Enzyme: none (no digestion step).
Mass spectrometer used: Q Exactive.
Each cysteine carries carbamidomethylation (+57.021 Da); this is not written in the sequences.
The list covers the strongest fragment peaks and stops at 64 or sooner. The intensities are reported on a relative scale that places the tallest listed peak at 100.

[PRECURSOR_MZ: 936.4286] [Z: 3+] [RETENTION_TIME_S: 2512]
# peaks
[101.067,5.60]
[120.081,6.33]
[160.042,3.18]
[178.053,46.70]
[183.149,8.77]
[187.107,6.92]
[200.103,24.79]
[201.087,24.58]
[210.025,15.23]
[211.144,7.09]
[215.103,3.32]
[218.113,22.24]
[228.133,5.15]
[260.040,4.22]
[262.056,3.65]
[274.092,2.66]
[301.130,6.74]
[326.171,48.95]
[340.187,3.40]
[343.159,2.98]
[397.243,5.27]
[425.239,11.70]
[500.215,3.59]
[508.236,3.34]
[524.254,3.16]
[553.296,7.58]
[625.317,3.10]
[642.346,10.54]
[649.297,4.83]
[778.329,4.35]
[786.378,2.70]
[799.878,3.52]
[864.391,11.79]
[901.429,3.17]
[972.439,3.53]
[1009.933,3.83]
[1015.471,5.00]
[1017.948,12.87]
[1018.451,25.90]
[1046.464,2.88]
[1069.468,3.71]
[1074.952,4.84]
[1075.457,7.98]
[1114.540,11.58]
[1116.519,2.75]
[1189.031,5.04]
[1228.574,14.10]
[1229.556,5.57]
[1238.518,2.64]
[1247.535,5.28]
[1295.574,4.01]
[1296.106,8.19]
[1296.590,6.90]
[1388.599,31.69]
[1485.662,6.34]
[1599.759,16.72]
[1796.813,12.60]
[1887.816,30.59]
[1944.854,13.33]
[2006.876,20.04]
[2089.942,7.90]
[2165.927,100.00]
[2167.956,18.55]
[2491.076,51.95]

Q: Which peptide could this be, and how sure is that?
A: YHQRTNTNVNCPIECFMPLDVQA, probability 0.99

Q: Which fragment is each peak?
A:
mz,ion
120.081,immonium F
183.149,internal PI-CO
187.107,internal DV-CO
200.103,y2-H2O
201.087,y2-NH3
211.144,internal PI
215.103,internal DV
218.113,y2
228.133,internal VQ
301.130,b2
326.171,internal PLD
340.187,internal PIE
343.159,internal DVQ
425.239,internal PLDV
500.215,internal CPIE
508.236,b8++
553.296,internal PLDVQ
625.317,y6-NH3
642.346,y6
778.329,internal PIECFM
799.878,b13++
864.391,b14++
901.429,b7
1015.471,b8
1017.948,b16++
1018.451,b16++ isotope
1074.952,b17-NH3++
1075.457,b17-NH3++ isotope
1114.540,b9
1228.574,b10
1295.574,b21++
1388.599,b11
1485.662,b12
1887.816,b15
2165.927,b17
2491.076,b20

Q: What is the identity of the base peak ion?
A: Ion: b17. m/z: 2165.927. Corresponds to the first 17 residues (YHQRTNTNVNCPIECFM), charge 1+.